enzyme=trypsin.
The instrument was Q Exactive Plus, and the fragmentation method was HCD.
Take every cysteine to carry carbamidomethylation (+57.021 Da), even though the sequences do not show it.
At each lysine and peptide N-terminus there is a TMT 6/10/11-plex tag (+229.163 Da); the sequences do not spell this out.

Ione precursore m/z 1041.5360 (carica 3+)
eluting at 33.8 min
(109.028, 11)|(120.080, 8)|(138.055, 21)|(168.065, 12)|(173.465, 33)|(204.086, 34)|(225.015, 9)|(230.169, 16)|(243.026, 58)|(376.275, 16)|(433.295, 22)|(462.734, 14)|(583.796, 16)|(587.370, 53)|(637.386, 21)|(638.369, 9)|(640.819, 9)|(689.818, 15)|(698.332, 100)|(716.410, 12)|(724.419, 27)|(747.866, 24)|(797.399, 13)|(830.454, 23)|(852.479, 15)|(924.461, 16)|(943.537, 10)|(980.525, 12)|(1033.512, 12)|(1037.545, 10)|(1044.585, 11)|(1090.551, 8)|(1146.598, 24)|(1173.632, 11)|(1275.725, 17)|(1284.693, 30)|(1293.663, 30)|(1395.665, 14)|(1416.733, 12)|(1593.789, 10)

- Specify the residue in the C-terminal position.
  Lysine, written K.

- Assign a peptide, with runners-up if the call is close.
  IHEAEDLENDVVIGWETLNEPNK [99%]

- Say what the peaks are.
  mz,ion
376.275,y1
587.370,y3
716.410,y4
830.454,y5
943.537,y6
1044.585,y7
1173.632,y8
1416.733,y10
924.461,b6
462.734,b6(2+)
1037.545,b7
583.796,b8(2+)
640.819,b9(2+)
1395.665,b10
698.332,b10(2+)
747.866,b11(2+)
1593.789,b12
797.399,b12(2+)
689.818,b10-NH3(2+)
230.169,cleaved tag

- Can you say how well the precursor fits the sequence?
  Calculated m/z 1041.5397 implies an error of -3.6 ppm.

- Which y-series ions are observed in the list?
  y1, y3, y4, y5, y6, y7, y8 and y10.

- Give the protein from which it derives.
  Hydrolase-like protein (CTHT_0016580, G0S2A8, Chaetomium thermophilum), residues 228 to 250.